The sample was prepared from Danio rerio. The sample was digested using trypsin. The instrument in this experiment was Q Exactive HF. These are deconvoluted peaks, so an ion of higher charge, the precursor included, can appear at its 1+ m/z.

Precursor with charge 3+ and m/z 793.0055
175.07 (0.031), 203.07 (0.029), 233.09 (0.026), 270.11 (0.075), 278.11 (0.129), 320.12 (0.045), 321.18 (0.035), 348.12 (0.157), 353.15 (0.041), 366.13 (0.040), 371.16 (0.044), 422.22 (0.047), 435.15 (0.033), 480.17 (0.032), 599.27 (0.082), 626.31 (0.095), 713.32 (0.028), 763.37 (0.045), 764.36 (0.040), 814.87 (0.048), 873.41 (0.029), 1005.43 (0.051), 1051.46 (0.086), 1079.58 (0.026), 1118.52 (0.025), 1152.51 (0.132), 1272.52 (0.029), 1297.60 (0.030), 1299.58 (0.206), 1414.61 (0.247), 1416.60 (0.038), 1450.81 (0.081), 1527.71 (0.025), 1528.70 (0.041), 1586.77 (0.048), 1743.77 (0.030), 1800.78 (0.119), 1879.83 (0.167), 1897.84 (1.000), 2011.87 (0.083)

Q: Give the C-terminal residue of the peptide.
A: Lysine (K)

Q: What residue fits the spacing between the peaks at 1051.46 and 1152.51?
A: The spacing comes out at 101.05. That corresponds to threonine (T), residue mass 101.05.

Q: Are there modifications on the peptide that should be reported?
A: Yes, it is modified: carbamidomethylation on C13.

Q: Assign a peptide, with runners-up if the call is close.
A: DSYNPGDTIDFTC[+57.0215]QHGFTSSK, 0.99

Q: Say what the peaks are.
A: 175.07 a2 | 203.07 b2 | 270.11 internal PGD | 278.11 internal YN | 321.18 y3 | 348.12 b3-H2O | 366.13 b3 | 371.16 internal PGDT | 422.22 y4 | 480.17 b4 | 599.27 internal PGDTID | 626.31 y6 | 763.37 y7 | 814.87 y14^2+ | 1051.46 y9 | 1152.51 y10 | 1299.58 y11 | 1414.61 y12 | 1743.77 y15 | 1800.78 y16 | 1879.83 y17-H2O | 1897.84 y17 | 2011.87 y18

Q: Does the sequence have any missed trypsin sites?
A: Missed sites: 0.

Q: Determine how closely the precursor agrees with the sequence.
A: A theoretical m/z of 793.0061 puts the error at -0.7 ppm.